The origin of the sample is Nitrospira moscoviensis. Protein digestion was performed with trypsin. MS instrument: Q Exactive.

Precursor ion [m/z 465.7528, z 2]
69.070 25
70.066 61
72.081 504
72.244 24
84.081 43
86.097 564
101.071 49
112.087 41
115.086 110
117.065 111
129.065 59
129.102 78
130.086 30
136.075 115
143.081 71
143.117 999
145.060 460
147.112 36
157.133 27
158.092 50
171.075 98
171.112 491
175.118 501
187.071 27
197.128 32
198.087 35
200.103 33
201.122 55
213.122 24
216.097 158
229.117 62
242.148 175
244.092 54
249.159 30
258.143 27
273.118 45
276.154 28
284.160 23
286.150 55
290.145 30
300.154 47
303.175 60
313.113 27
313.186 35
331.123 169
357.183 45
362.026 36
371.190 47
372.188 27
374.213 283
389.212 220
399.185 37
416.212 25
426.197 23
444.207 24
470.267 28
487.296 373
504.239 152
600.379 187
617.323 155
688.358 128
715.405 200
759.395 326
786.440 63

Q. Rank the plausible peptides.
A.
- SGADLLAQR (confident)

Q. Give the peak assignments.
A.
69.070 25 ?
70.066 61 ?
72.081 504 ?
72.244 24 ?
84.081 43 ?
86.097 564 imm(L/I)
101.071 49 imm(Q)
112.087 41 imm(R-17)
115.086 110 ?
117.065 111 a2
129.065 59 int. GA
129.102 78 ?
130.086 30 ?
136.075 115 ?
143.081 71 ?
143.117 999 ?
145.060 460 b2
147.112 36 ?
157.133 27 ?
158.092 50 y1-17
171.075 98 ?
171.112 491 ?
175.118 501 y1
187.071 27 int. AD
197.128 32 ?
198.087 35 b3-18
200.103 33 int. AQ
201.122 55 int. DL-28
213.122 24 ?
216.097 158 b3
229.117 62 int. DL
242.148 175 ?
244.092 54 int. GAD
249.159 30 ?
258.143 27 ?
273.118 45 ?
276.154 28 ?
284.160 23 ?
286.150 55 y2-17
290.145 30 ?
300.154 47 int. ADL
303.175 60 y2
313.113 27 b4-18
313.186 35 int. LAQ
331.123 169 b4
357.183 45 y3-17
362.026 36 ?
371.190 47 ?
372.188 27 ?
374.213 283 y3
389.212 220 ?
399.185 37 ?
416.212 25 a5
426.197 23 b5-18
444.207 24 b5
470.267 28 y4-17
487.296 373 y4
504.239 152 ?
600.379 187 y5
617.323 155 ?
688.358 128 ?
715.405 200 y6
759.395 326 ?
786.440 63 y7

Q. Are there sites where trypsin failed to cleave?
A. None were missed.